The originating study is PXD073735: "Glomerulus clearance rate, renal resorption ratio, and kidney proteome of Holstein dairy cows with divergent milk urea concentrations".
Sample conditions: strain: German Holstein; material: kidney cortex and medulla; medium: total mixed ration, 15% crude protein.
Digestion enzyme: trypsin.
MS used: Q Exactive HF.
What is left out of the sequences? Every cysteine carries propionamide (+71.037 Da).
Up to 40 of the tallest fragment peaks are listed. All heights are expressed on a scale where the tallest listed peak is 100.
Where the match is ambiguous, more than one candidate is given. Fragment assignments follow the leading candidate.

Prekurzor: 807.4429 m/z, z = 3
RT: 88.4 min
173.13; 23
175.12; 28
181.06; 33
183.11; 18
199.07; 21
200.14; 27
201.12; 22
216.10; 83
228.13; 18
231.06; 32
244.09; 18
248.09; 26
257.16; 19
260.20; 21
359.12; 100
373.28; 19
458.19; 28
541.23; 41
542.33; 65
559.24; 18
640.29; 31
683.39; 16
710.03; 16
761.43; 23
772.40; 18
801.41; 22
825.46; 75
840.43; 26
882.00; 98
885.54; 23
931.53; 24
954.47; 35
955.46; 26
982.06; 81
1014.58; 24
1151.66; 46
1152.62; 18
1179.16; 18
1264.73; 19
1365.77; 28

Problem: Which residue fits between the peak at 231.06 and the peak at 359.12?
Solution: The distance between the peaks is 128.06, which fits the residue mass of glutamine (Q), 128.06.

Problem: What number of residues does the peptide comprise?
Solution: It contains 24 residues.

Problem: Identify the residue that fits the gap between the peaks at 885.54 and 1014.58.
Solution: The gap amounts to 129.04; the matching residue is glutamate (E) at residue mass 129.04.

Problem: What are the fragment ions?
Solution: y2 +LK = 260.20, y3 +L = 373.28, y9 = 885.54, y10 +E = 1014.58, y12 +LH = 1264.73, y13 +T = 1365.77, y13^2+ = 683.39, y15^2+ +GV = 761.43, y17^2+ +GA = 825.46, y18^2+ +I = 882.00, y19^2+ +V = 931.53, y20^2+ +T = 982.06, b2 +DD = 231.06, b3 +Q = 359.12, b4 +V = 458.19, b5 +T = 559.24, b5-18 = 541.23, b6-18 = 640.29, int(VT-28) = 173.13, int(VT-18) = 183.11, int(QV-28) = 200.14, int(VT) = 201.12, int(DQ-28) = 216.10, int(QV) = 228.13, int(DQ) = 244.09

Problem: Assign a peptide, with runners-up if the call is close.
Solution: DDQVTVIGAGVTLHEALAAADLLK, very strong